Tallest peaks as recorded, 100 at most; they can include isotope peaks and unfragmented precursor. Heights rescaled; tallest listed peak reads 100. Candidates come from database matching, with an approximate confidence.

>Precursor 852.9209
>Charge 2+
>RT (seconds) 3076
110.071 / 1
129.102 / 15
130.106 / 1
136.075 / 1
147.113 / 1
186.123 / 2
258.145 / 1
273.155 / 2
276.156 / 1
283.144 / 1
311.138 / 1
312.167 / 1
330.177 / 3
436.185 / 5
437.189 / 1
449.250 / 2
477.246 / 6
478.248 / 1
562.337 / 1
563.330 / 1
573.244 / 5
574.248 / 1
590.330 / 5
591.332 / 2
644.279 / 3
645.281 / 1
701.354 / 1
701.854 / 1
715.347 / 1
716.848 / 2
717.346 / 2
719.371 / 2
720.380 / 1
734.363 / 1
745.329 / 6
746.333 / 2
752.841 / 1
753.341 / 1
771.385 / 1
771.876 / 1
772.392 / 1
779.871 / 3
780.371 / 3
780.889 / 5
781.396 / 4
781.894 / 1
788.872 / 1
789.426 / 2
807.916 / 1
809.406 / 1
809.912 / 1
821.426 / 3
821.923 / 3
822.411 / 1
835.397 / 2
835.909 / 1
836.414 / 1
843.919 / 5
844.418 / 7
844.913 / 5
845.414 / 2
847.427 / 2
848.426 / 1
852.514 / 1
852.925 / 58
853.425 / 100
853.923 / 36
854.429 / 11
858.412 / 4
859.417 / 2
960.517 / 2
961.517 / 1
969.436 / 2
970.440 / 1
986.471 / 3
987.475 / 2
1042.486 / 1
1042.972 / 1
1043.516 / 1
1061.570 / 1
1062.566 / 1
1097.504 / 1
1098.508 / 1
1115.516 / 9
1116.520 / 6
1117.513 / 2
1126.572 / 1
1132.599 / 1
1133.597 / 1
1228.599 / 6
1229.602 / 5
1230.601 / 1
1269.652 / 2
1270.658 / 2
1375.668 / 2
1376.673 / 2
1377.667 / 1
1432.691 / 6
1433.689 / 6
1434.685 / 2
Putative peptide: SGKGFIEQLTAHC(cam)EK
Confidence: 99%
Mods: carbamidomethylation on C13
Calculated mass: 1703.8301 Da
Mass error: -1.7 ppm
Share of listed intensity explained: 93%
Bond coverage: 14 of 14
Protein's organism: Bacteroides intestinalis
Observed mass: 1703.827 Da
Residues whose order the peaks leave open: none
Ions assigned: 110.071 [immonium H], 129.102 [y1-H2O], 130.106 [y1-H2O isotope], 147.113 [y1], 186.123 [internal GK], 258.145 [y2-H2O], 273.155 [b3], 276.156 [y2], 312.167 [b4-H2O], 330.177 [b4], 436.185 [y3], 437.189 [y3 isotope], 449.250 [a5], 477.246 [b5], 478.248 [b5 isotope], 562.337 [a6], 573.244 [y4], 574.248 [y4 isotope], 590.330 [b6], 591.332 [b6 isotope], 644.279 [y5], 645.281 [y5 isotope], 701.354 [b7-H2O], 715.347 [b13++], 716.848 [y12++], 717.346 [y12++ isotope], 719.371 [b7], 720.380 [b7 isotope], 745.329 [y6], 746.333 [y6 isotope], 779.871 [b14++], 780.371 [b14++ isotope], 780.889 [y13++], 781.396 [y13++ isotope], 781.894 [y13++ 2nd isotope], 809.406 [y14++], 809.912 [y14++ isotope], 843.919 [parent-H2O++], 844.418 [parent-NH3++], 844.913 [parent-NH3++ isotope], 845.414 [parent-NH3++ 2nd isotope], 847.427 [b8], 848.426 [b8 isotope], 852.925 [parent++], 853.425 [parent++ isotope], 853.923 [parent++ 2nd isotope], 854.429 [parent++ 3rd isotope], 858.412 [y7], 859.417 [y7 isotope], 960.517 [b9], 961.517 [b9 isotope], 969.436 [y8-NH3], 970.440 [y8-NH3 isotope], 986.471 [y8], 987.475 [y8 isotope], 1061.570 [b10], 1062.566 [b10 isotope], 1097.504 [y9-H2O], 1098.508 [y9-H2O isotope], 1115.516 [y9], 1116.520 [y9 isotope], 1132.599 [b11], 1133.597 [b11 isotope], 1228.599 [y10], 1229.602 [y10 isotope], 1230.601 [y10 2nd isotope], 1269.652 [b12], 1270.658 [b12 isotope], 1375.668 [y11], 1376.673 [y11 isotope], 1377.667 [y11 2nd isotope], 1432.691 [y12], 1433.689 [y12 isotope], 1434.685 [y12 2nd isotope]

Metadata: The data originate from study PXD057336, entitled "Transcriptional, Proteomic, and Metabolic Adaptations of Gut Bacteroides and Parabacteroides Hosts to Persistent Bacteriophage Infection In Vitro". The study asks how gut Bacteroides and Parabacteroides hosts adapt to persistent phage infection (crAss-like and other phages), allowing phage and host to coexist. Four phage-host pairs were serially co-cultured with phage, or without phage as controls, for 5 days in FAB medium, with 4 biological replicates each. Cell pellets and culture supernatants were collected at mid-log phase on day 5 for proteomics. Enzymatic digestion was performed using trypsin. Instrument: Orbitrap Exploris 480, HCD.